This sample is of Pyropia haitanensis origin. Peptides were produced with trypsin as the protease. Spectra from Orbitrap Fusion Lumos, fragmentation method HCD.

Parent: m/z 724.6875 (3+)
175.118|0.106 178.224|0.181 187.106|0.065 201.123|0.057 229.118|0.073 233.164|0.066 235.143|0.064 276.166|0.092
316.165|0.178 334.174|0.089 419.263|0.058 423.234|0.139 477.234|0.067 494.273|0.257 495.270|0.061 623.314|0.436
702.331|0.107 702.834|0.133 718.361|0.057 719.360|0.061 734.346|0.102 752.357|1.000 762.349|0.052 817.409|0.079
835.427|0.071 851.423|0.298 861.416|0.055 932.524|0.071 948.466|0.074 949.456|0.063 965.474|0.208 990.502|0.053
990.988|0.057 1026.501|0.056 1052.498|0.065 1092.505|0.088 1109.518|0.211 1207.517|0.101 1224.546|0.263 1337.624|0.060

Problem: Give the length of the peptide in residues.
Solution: Peptide length = 20 residues.

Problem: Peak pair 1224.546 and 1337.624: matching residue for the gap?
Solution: The gap equals 113.078 and corresponds to leucine or isoleucine (L/I), which has a residue mass of 113.084.

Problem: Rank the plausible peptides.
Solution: VSFIETSALDGSNVEEAFTR (99%)

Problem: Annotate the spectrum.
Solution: 175.118 is y1, 276.166 is y2, 423.234 is y3, 494.273 is y4, 623.314 is y5, 752.357 is y6, 851.423 is y7, 965.474 is y8, 1052.498 is y9, 1109.518 is y10, 1224.546 is y11, 1337.624 is y12, 187.106 is b2, 334.174 is b3, 835.427 is b8, 734.346 is y6-H2O, 1092.505 is y10-NH3, 1207.517 is y11-NH3, 316.165 is b3-H2O, 817.409 is b8-H2O, 201.123 is int. LD-CO, 229.118 is int. LD, 477.234 is int. SFIE

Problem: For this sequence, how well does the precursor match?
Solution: That is an error of +1.1 ppm, since the calculated m/z is 724.6867.

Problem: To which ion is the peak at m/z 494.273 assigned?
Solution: The peak at m/z 494.273 is y4: the last 4 residues (AFTR), charge 1+.